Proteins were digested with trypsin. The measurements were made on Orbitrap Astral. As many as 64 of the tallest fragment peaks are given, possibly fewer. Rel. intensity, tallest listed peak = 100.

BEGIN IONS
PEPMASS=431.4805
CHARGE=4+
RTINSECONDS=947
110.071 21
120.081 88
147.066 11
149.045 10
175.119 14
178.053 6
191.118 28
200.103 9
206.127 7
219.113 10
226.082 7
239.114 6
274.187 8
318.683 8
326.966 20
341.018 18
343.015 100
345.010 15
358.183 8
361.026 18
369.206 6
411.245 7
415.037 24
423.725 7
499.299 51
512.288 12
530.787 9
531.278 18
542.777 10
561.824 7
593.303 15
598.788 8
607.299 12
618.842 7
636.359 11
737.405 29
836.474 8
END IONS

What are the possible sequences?
RGGSENVLRDEVHVR (99%)

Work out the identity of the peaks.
{"imm(H)": 110.071, "y1": 175.119, "y3++": 206.127, "y2": 274.187, "b4": 358.183, "y3": 411.245, "y8++": 512.288, "b10++": 542.777, "y9++": 561.824, "b11-NH3++": 598.788, "b11++": 607.299, "y10++": 618.842}

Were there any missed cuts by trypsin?
The number of missed sites is 2: after R1 and R9.